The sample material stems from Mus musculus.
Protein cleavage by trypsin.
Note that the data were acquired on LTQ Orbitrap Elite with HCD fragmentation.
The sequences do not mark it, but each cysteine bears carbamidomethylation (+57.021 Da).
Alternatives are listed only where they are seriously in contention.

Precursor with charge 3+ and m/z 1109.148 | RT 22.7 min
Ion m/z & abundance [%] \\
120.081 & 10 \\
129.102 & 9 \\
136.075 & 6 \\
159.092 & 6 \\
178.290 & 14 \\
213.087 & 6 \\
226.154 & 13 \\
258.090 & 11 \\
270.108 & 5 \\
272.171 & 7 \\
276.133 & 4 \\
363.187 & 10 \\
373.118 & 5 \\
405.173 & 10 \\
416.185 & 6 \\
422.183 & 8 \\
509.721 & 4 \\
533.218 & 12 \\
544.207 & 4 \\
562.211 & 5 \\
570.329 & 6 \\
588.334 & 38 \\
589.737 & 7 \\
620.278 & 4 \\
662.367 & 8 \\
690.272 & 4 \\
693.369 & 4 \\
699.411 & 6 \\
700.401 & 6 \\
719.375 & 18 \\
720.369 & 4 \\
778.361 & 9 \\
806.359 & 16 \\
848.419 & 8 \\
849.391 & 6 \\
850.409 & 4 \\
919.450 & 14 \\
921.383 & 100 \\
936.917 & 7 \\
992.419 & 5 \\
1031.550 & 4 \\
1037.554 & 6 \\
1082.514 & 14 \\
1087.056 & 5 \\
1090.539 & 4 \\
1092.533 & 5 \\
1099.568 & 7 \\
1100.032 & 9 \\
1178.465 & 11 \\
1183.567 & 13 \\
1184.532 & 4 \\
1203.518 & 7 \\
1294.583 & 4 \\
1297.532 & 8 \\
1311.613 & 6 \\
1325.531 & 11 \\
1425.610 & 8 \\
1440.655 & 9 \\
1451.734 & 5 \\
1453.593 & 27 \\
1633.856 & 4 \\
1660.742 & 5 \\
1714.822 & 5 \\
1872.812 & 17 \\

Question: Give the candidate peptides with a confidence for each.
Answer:
1. GSRDFGWDPCFQPDGYEQTYAEMPKSEK (confidence 99%)

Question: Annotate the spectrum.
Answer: 120.081 = imm(F), 129.102 = y1-H2O, 136.075 = imm(Y), 159.092 = imm(W), 213.087 = int(DP), 226.154 = int(PK), 258.090 = int(PC), 270.108 = int(PDG), 276.133 = int(FQ), 363.187 = y3, 373.118 = int(DPC), 416.185 = b4, 509.721 = b9^2, 533.218 = int(PCFQ), 562.211 = int(PDGYE), 570.329 = y5-H2O, 588.334 = y5, 589.737 = b10^2, 620.278 = b6, 690.272 = int(PDGYEQ), 719.375 = y6, 778.361 = a7, 806.359 = b7, 848.419 = y7, 919.450 = y8, 921.383 = b8, 936.917 = y16^2, 992.419 = y17-NH3^2, 1082.514 = y9, 1178.465 = b10, 1183.567 = y10, 1294.583 = y11-NH3, 1297.532 = a11, 1311.613 = y11, 1325.531 = b11, 1440.655 = y12, 1453.593 = b12, 1660.742 = y14, 1872.812 = y16

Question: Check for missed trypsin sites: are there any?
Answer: 2, after R3 and K25.

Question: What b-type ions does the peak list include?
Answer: b4, b6, b7, b8, b9, b10, b11 and b12.